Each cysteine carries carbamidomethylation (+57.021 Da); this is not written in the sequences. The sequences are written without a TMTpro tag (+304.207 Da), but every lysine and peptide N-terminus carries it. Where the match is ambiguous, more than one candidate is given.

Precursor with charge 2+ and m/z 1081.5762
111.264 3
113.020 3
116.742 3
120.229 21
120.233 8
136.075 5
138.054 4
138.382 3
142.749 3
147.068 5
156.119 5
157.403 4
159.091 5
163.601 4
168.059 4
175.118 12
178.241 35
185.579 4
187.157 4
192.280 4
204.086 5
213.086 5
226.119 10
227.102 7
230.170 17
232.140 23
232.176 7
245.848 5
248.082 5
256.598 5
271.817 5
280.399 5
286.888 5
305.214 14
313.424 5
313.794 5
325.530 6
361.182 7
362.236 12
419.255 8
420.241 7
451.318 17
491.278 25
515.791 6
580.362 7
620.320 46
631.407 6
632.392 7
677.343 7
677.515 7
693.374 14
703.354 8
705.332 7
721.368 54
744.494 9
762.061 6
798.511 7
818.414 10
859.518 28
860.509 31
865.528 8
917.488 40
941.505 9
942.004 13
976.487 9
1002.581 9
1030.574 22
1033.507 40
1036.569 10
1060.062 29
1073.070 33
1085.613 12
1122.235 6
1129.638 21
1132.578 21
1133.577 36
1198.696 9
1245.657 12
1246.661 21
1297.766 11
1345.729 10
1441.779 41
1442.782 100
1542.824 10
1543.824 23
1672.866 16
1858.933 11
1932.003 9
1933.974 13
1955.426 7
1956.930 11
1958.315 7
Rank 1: GEETPVIVGSALCALEGR
P(correct): 99%
PTMs: only the fixed ones
Molecular formula: C86[13C]7H157N23[15N]2O31S
Precursor mass error: +0.2 ppm
Explained intensity: 40%
Cleavages seen: 13 of 17
From protein: Elongation factor Tu, mitochondrial (TUFM, P49411)
Residues the ladder does not order: S10-L12, C13-L15
Peaks accounted for:
175.118,y(1)
232.140,y(2)
361.182,y(3)
705.332,y(6)
976.487,y(9)
1033.507,y(10)
1132.578,y(11)
1245.657,y(12)
1441.779,y(14)
1542.824,y(15)
362.236,b(1)
491.278,b(2)
620.320,b(3)
721.368,b(4)
818.414,b(5)
917.488,b(6)
1030.574,b(7)
1129.638,b(8)
703.354,b(4)-H2O
693.374,a(4)
1002.581,a(7)
1073.070,p-NH3(2+)
305.214,cleaved tag

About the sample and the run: The origin of the sample is Homo sapiens. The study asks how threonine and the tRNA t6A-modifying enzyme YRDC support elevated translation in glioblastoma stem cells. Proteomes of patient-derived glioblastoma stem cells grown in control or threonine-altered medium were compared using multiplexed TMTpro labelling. Recorded for this sample: strain: GSC456; material: glioblastoma stem cells; health: glioblastoma; fraction: 04. Peptides were produced with trypsin as the protease. Recorded with HCD fragmentation (instrument: Orbitrap Fusion Lumos).